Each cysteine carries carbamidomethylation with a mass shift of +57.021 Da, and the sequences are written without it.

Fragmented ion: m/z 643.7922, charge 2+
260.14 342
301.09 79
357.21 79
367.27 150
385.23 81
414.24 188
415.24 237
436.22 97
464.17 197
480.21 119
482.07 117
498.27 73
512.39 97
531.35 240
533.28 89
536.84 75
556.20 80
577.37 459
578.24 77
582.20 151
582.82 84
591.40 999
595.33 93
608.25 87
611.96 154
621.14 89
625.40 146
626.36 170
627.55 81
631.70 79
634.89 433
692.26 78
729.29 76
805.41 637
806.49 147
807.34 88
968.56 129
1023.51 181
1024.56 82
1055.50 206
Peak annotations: 480.21: y4+, 595.33: y5+, 805.41: y7+, 968.56: y8+, 1055.50: y9+, 608.25: y10++, 482.07: b4+, 692.26: b6+, 807.34: b7+, 591.40: b10++, 301.09: b3-H2O+, 464.17: b4-H2O+, 634.89: p-H2O++, 806.49: y7+ isotope
Proposed sequence: ACSYPLDM(ox)KVS (confident)
Molecular formula: C54H87N13O19S2; Matched intensity: 48%; Cleavages seen: 7 of 10; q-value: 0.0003; Source protein: Uromodulin (UMOD, P07911); Protein's organism: Homo sapiens; Observed mass: 1285.570 Da; Specificity: one end was not made by the enzyme

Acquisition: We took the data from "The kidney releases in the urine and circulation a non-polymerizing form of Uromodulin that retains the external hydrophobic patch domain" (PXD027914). The sample derives from Homo sapiens. Sample details: method: Orbitrap Fusion Lumos, chymotrypsin digest, CID. The protein sample was treated with chymotrypsin for digestion. Ion dissociation was performed by CID. Fragments were measured at unit resolution, so match them within 0.5 m/z.